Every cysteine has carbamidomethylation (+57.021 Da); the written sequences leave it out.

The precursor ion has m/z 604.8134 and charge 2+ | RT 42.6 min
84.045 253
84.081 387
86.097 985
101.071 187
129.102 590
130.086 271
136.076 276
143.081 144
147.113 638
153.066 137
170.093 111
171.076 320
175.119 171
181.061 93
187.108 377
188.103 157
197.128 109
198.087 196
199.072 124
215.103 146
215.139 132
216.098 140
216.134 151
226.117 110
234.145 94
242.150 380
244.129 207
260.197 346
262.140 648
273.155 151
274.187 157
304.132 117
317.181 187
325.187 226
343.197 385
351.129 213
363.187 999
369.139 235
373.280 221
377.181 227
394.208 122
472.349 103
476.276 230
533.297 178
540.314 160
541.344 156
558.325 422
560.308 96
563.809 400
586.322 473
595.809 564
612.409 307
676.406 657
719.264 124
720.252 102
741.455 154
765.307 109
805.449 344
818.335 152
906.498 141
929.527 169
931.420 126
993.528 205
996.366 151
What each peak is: y1+ +K 147.11 | y2+ +L 260.20 | y3+ +L 373.28 | y4+ +V 472.35 | y6+ +GM[Oxidation] 676.41 | y7+ +E 805.45 | y8+ +T 906.50 | y9+ +S 993.53 | b2+ +QS 216.10 | y1-H2O+ 129.10 | y1-NH3+ 130.09 | y6-CH4SO+ 612.41 | y7-CH4SO+ 741.46 | y9-CH4SO+ 929.53 | b2-H2O+ 198.09 | b2-NH3+ 199.07 | b7-H2O+ 719.26 | b7-NH3+ 720.25 | b8-H2O+ 818.34 | b9-H2O+ 931.42 | a1+ 101.07 | a2+ 188.10 | prec-H2O++ 595.81 | internal GM[Oxidation]V 304.13 | imm. E-H2O 84.05 | imm. K-NH3 84.08 | imm. L/I 86.10
Peptide call: QSSTEGM[Oxidation]VLLK (99%)
Share of listed intensity explained: 47%
Backbone bonds with an ion: 8 of 10
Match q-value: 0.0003
Observed mass: 1207.612 Da

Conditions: Material from Segatella baroniae B14 was analysed. Recorded for this sample: strain: B14; material: cells; medium: M2-B. The peptides result from digestion with trypsin. Spectra were acquired by HCD fragmentation; the instrument was Q Exactive HF.